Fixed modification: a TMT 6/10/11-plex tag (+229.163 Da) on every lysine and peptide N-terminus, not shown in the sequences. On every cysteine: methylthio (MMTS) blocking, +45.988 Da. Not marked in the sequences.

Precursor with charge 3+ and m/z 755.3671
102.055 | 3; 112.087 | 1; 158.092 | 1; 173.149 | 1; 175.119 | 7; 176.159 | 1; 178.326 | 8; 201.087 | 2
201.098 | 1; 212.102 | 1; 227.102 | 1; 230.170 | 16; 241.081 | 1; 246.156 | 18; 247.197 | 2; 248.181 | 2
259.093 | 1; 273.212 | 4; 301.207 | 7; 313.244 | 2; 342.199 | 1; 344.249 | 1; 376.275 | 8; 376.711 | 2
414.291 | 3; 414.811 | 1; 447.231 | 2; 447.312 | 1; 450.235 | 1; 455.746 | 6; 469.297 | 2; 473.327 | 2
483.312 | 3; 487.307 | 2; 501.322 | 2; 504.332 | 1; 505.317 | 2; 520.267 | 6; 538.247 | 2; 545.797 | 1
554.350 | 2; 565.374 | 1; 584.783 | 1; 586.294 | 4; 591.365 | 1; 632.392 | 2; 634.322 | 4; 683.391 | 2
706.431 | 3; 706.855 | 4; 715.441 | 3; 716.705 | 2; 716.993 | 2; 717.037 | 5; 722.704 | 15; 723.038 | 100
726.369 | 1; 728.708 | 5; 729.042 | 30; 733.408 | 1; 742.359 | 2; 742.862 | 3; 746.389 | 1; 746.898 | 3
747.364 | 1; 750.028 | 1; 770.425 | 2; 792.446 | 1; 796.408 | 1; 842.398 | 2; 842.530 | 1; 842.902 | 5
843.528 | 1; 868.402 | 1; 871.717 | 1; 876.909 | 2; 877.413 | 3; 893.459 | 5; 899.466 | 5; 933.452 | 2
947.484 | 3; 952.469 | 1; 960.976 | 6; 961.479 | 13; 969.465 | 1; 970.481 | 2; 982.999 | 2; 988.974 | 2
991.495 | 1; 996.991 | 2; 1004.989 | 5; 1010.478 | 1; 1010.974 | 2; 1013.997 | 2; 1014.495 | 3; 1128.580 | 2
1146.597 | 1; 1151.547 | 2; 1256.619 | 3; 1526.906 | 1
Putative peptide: ALS[Phospho]AESEVEEPARGPGEAR
Estimated probability: 0.98
PTMs: phosphorylation on S3
Chemical formula: C88[13C]4H152N26[15N]O37P
Bond coverage: 12 of 18
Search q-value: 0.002
Precursor neutral mass: 2263.079 Da
Order taken from the database: A4-E5, P11-R13, G14-E17
Assigned peaks:
m/z 102.055: E immonium
m/z 112.087: R-NH3 immonium
m/z 158.092: y1-NH3
m/z 175.119: y1
m/z 212.102: internal-GPG
m/z 230.170: intact tag
m/z 246.156: y2
m/z 273.212: a1
m/z 301.207: b1
m/z 414.291: b2
m/z 447.231: y9-NH3^2
m/z 455.746: y9^2
m/z 483.312: b3-H3PO4
m/z 520.267: y10^2
m/z 554.350: b4-H3PO4
m/z 584.783: y11^2
m/z 586.294: y6
m/z 634.322: y12^2
m/z 683.391: b5-H3PO4
m/z 722.704: prec-H3PO4^3
m/z 742.359: y14^2
m/z 742.862: y14^2 isotope
m/z 770.425: b6-H3PO4
m/z 796.408: y8-NH3
m/z 842.398: y16^2
m/z 868.402: b6
m/z 876.909: y17-H3PO4^2
m/z 877.413: y17-H3PO4^2 isotope
m/z 893.459: y9-NH3
m/z 899.466: b7-H3PO4
m/z 933.452: y18-H3PO4^2
m/z 960.976: b17-H3PO4^2
m/z 1151.547: y11-NH3
m/z 1256.619: b10-H3PO4

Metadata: This sample is of Mus musculus origin. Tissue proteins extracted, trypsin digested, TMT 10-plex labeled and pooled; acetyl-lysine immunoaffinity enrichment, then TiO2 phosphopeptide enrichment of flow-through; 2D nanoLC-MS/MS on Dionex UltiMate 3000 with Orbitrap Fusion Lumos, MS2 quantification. Conditions of this sample: strain: C57BL/6J; material: quadriceps muscle; extract: TiO2 phosphopeptide enrichment (acetyl-lysine flow-through); sex: male; mixed groups: young, aged, aged + Corylin, pooled reference. Digested with trypsin. Instrument = Orbitrap Fusion Lumos.